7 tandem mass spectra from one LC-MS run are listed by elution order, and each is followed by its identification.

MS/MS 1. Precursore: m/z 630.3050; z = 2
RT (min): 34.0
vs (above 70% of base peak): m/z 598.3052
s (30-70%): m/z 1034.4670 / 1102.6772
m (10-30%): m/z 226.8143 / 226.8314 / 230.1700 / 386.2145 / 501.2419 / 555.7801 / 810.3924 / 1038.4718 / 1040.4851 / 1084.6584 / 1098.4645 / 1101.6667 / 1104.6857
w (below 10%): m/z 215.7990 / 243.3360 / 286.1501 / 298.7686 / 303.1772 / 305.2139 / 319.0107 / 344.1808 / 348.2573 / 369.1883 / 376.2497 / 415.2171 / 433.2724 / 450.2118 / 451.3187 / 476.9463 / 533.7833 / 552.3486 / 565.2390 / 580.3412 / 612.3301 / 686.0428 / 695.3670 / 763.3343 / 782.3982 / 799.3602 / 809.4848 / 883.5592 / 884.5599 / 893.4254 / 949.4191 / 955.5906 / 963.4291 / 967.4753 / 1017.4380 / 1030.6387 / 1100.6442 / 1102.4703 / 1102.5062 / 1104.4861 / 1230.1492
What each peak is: 286.15: y2-NH3; 303.18: y2; 305.21: intact tag; 386.21: y3-CH4SO; 433.27: b1; 450.21: y3; 501.24: y4-CH4SO; 552.35: a2; 565.24: y4; 580.34: b2; 598.31: prec-CH4SO++; 695.37: b3; 763.33: y6-CH4SO; 782.40: a4; 810.39: b4; 893.43: b5-CH4SO
Putative peptide: [TMTpro]-QFDDM[Oxidation]QR [90%]
Calculated mass: 1258.5937 Da

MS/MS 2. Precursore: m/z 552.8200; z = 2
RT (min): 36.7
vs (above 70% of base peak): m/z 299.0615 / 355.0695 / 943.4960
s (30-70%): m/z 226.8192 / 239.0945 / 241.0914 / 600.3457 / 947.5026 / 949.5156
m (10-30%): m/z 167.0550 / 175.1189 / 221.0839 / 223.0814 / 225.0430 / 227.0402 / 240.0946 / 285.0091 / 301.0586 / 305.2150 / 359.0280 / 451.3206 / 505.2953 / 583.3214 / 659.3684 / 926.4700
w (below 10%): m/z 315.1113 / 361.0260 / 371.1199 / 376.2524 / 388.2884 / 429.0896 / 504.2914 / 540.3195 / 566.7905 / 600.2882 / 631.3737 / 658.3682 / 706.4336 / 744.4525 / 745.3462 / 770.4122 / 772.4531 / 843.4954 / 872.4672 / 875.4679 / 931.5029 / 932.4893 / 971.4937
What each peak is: 175.12: y1; 305.22: intact tag; 376.25: b1; 505.30: b2; 583.32: y6-NH3; 600.35: y6; 631.37: a4; 659.37: b4; 772.45: b5; 843.50: b6
Putative peptide: [TMTpro]-AEPGLASR [90%]
Calculated mass: 1103.6260 Da

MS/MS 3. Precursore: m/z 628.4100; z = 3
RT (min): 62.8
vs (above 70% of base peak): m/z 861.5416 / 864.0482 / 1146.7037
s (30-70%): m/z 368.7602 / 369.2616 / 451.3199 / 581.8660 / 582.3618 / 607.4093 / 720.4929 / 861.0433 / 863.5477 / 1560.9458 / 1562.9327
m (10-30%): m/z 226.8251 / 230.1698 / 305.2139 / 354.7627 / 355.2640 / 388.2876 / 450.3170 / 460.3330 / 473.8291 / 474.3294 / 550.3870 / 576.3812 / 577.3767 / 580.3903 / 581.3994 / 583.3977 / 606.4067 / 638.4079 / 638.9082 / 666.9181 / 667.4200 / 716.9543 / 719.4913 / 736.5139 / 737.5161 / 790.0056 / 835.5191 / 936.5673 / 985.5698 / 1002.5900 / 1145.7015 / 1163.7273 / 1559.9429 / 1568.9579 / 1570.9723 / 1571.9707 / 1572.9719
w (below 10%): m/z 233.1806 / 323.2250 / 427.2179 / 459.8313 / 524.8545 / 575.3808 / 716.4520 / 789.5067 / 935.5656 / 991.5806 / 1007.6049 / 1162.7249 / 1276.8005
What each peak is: 305.21: intact tag; 369.26: b1++; 427.22: internal PITD; 451.32: y1; 474.33: b3++; 524.85: b4++; 550.39: y2; 582.36: b5++; 607.41: y3; 638.91: b6++; 667.42: b7++; 716.95: b8++; 720.49: y4; 737.52: b1; 835.52: y5; 936.57: y6; 1146.70: y8; 1163.73: b5; 1276.80: b6
Putative peptide: [TMTpro]-K[TMTpro]PITDLGVK[TMTpro] [99%]
Calculated mass: 1882.2073 Da

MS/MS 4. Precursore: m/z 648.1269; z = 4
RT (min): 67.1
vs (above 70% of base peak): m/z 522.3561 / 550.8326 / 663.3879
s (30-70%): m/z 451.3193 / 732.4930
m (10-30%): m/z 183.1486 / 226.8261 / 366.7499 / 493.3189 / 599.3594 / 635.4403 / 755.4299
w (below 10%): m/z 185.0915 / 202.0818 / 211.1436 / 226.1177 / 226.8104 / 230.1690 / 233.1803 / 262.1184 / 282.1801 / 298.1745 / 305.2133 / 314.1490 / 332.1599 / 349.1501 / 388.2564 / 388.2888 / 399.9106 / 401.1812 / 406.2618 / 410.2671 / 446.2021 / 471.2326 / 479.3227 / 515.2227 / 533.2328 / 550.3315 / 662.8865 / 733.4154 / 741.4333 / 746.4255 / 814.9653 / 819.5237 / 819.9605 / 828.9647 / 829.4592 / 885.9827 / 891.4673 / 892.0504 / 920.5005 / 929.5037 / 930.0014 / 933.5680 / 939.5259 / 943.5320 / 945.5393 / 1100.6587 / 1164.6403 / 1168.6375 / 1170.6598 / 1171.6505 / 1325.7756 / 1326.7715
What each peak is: 183.15: internal PI-CO; 185.09: internal PS; 202.08: internal NS; 211.14: internal PI; 226.12: internal PQ; 262.12: internal FN; 282.18: internal PIA; 298.17: internal SPI; 305.21: intact tag; 314.15: internal PSF-H2O; 332.16: internal PSF; 349.15: internal SFN; 366.75: y4++; 406.26: b1; 410.27: y5++; 446.20: internal PSFN; 451.32: y1; 493.32: b3++; 522.36: y2; 533.23: internal PSFNS; 550.83: b4++; 599.36: b5++; 635.44: y3; 663.39: b6++; 732.49: y4; 746.43: b8-H2O++; 755.43: b8++; 819.52: y5; 819.96: b9-H2O++; 828.96: b9++; 829.46: b9++ M+1; 885.98: b10++; 920.50: b11-H2O++; 929.50: b11++; 930.00: b11++ M+1; 933.57: y6; 1100.66: b4; 1325.78: b6; 1326.77: b6 M+1
Putative peptide: [TMTpro]-TFK[TMTpro]DPQPSFNSPIAK[TMTpro] [99%]
Calculated mass: 2588.4784 Da

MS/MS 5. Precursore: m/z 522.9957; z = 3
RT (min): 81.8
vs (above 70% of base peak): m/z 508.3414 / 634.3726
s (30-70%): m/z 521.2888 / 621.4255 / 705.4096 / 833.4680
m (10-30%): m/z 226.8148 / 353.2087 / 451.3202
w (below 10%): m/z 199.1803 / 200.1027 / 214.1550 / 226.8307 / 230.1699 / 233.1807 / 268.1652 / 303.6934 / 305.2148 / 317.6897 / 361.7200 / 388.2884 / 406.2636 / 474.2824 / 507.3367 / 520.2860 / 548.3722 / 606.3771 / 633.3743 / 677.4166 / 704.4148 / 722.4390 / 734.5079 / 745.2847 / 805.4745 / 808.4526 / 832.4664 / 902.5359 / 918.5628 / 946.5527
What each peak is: 200.10: internal AQ; 305.21: intact tag; 406.26: b1; 451.32: y1; 508.34: y2; 521.29: b2; 606.38: a3; 621.43: y3; 634.37: b3; 677.42: a4; 705.41: b4; 734.51: y4; 805.47: a5; 833.47: b5; 918.56: a6; 946.55: b6
Putative peptide: [TMTpro]-TDIAQLLGK[TMTpro] [99%]
Calculated mass: 1565.9638 Da

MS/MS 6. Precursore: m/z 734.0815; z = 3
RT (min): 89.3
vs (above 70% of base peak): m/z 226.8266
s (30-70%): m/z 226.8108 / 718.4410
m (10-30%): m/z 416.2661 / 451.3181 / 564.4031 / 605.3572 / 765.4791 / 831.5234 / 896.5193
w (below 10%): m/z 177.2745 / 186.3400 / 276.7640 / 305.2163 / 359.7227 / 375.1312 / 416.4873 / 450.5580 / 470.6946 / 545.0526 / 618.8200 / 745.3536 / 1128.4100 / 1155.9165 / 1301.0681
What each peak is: 305.22: intact tag; 375.13: internal MEN; 451.32: y1; 564.40: y2; 605.36: b4; 718.44: b5; 765.48: y4; 831.52: b6; 896.52: y5
Putative peptide: [TMTpro]-GGSVLIMENVMSNLK[TMTpro] [99%]
Calculated mass: 2199.2252 Da

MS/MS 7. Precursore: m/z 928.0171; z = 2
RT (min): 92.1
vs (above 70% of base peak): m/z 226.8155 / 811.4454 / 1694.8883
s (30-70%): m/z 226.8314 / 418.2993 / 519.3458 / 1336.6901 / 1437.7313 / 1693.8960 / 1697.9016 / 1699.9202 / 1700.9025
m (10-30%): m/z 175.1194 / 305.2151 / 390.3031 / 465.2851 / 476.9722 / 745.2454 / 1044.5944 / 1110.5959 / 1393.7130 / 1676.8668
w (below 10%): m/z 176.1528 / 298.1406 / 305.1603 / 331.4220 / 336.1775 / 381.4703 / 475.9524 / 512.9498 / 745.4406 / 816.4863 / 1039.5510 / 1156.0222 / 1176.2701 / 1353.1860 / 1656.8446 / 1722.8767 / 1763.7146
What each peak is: 175.12: y1; 298.14: internal PEA; 305.16: y2-NH3; 305.22: intact tag; 390.30: a1; 418.30: b1; 519.35: b2; 745.44: b4; 811.45: y7; 816.49: b5; 1039.55: y9; 1044.59: b7; 1110.60: y10; 1336.69: y12; 1437.73: y13
Putative peptide: [TMTpro]-ITPEALDAAVTFFR [90%]
Calculated mass: 1854.0212 Da

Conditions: The proteins had been digested by trypsin. Instrument | Orbitrap Fusion Lumos.